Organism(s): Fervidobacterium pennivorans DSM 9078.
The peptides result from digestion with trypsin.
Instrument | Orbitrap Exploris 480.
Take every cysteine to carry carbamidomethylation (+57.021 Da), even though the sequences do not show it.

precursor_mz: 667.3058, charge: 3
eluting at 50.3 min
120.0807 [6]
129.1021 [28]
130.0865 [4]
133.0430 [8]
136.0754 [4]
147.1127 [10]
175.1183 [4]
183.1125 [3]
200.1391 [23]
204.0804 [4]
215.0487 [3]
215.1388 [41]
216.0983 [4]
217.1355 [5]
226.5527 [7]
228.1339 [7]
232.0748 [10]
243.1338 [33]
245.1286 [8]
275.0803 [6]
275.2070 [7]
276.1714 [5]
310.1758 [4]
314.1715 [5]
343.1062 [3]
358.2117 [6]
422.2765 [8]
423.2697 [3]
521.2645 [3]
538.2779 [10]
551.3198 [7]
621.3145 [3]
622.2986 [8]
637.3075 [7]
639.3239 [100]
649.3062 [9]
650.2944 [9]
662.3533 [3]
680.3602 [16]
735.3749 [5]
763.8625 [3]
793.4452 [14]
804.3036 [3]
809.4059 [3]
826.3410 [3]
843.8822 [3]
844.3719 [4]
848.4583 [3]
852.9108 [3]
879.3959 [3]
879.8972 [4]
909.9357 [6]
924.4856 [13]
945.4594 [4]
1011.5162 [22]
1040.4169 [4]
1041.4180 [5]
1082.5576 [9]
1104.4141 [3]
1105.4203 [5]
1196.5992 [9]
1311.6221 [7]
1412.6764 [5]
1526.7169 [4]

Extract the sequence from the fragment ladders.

Precursor at m/z 667.3058 and 3+, hence neutral mass 1998.896 Da.

y ions: C-terminus first, starting mass water plus a proton (19.018):
y1 147.1127: +128.0949 = K
y2 275.2070: +128.0943 = K
y3 422.2765: +147.0695 = F
y4 551.3198: +129.0433 = E
y5 680.3602: +129.0404 = E
y6 793.4452: +113.0850 = L/I
y7 924.4856: +131.0404 = M
y8 1011.5162: +87.0306 = S
y9 1082.5576: +71.0414 = A
y10 1196.5992: +114.0416 = N
y11 1311.6221: +115.0229 = D
y12 1412.6764: +101.0543 = T
y13 1526.7169: +114.0405 = N
Spacing between the final y ion and MH+: 473.19 = unidentified residues

Here is the b series, read from the N-terminus and starting from a proton (1.007):
b2 243.1338: +242.1265 = maybe E + L/I, or K + N; order not shown
b3 314.1715: +71.0377 = A

Joining the ladders at b 314.1715 and y 1526.7169: 160.02 = C(+57.02)

Combined: <gap 242.1265>ACNTDNASMLEEFKK. These steps give only the mass of each gap. Mass does not tell L from I, so L stands for either.

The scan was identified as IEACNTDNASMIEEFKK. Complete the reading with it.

IE weighs 242.127, for the gap of 242.1265.
Whole peptide: calculated 1998.903 Da, measured 1998.896.

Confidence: firm
Fragment ions: 147.11 [y1 +K] | 275.21 [y2 +K] | 422.28 [y3 +F] | 551.32 [y4 +E] | 680.36 [y5 +E] | 793.45 [y6 +I] | 924.49 [y7 +M] | 1011.52 [y8 +S] | 1082.56 [y9 +A] | 1196.60 [y10 +N] | 1311.62 [y11 +D] | 1412.68 [y12 +T] | 1526.72 [y13 +N] | 763.86 [y13^2] | 843.88 [y14^2 +C] | 879.40 [y15^2 +A] | 243.13 [b2 +IE] | 314.17 [b3 +A] | 129.10 [y1-18] | 130.09 [y1-17] | 662.35 [y5-18] | 215.14 [a2] | 204.08 [internal AC-28] | 216.10 [internal NT] | 232.07 [internal AC] | 275.08 [internal CN] | 276.17 [internal FK] | 120.08 [immonium F] | 133.04 [immonium C(cam)] | 879.90 [y15^2+i]